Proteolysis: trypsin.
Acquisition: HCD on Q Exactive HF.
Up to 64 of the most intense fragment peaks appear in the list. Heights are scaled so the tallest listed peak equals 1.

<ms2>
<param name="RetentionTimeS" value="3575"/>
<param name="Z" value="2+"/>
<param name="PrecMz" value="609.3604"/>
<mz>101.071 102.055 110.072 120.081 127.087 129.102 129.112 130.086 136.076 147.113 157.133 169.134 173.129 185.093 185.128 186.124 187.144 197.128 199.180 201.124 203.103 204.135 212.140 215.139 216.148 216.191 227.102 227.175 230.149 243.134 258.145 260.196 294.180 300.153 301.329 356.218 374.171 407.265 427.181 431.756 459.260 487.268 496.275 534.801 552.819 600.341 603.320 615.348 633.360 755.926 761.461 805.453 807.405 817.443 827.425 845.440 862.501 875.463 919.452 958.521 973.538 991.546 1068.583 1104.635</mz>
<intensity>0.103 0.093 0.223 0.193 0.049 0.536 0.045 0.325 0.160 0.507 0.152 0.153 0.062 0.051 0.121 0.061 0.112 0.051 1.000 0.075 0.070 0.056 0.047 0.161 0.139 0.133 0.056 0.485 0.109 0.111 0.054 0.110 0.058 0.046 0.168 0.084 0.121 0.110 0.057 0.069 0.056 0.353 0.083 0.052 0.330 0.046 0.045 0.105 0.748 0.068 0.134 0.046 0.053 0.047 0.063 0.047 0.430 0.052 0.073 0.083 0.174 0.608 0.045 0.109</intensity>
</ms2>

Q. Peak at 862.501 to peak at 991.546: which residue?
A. The gap equals 129.045 and corresponds to glutamate (E), which has a residue mass of 129.043.

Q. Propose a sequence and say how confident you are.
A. LLETKPEFLK, 0.99

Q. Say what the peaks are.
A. 199.180 [a2], 633.360 [y5], 991.546 [y8], 129.102 [y1-H2O], 147.113 [y1], 227.175 [b2], 862.501 [y7], 487.268 [y8-H2O++], 552.819 [y9++], 130.086 [y1-NH3], 120.081 [imm F], 973.538 [y8-H2O], 215.139 [int. LE-CO], 761.461 [y6], 374.171 [int. PEF], 243.134 [int. LE], 407.265 [y3], 260.196 [y2], 230.149 [int. TK], 1104.635 [y9], 615.348 [y5-H2O], 102.055 [imm E], 356.218 [b3], 496.275 [y8++], 958.521 [b8], 431.756 [y7++], 227.102 [int. PE], 212.140 [int. TK-H2O]

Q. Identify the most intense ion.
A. It is a2 at m/z 199.180: the first 2 residues (LL), charge 1+, minus CO.

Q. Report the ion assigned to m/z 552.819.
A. For m/z 552.819, the assignment is y9++: the last 9 residues (LETKPEFLK), charge 2+.

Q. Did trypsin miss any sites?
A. Zero.